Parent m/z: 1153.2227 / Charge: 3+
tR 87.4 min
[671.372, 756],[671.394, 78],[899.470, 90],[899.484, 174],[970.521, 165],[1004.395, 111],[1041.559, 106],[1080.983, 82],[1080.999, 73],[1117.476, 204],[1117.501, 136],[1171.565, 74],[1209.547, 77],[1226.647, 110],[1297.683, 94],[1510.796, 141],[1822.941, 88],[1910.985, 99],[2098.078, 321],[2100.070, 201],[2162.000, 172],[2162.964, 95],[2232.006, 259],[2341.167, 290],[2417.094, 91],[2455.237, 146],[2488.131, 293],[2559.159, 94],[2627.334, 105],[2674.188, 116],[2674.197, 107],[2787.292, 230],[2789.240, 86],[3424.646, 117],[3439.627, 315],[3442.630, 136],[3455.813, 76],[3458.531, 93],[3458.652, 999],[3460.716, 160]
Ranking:
1. SADPQDMSTALGWSTSNVVNVAGQAADLPDAAVAK (probable)
Mods: none; Mass error: -0.1 ppm; Explained intensity: 51%; Bonds covered: 12 of 34; Residues whose order the peaks leave open: S1-A10, G12-W13, S14-S16, N17-V19, N20-V21, G23-Q24, P29-K35
Peak labels: y7 (671.372); y22 (2098.078); b25 (2488.131); y24 (2341.167); b22 (2232.006); b28 (2787.292); b11 (1117.476); y9 (899.484); y10 (970.521); y16 (1510.796); b10 (1004.395); y13 (1226.647); b27 (2674.197); y11 (1041.559); y14 (1297.683); b26 (2559.159); b24 (2417.094); y19 (1822.941)

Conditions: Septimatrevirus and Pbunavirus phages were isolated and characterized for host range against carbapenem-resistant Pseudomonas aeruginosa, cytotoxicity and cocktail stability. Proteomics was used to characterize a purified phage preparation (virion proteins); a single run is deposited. Protein cleavage by trypsin. Mass spectrometer used: timsTOF HT.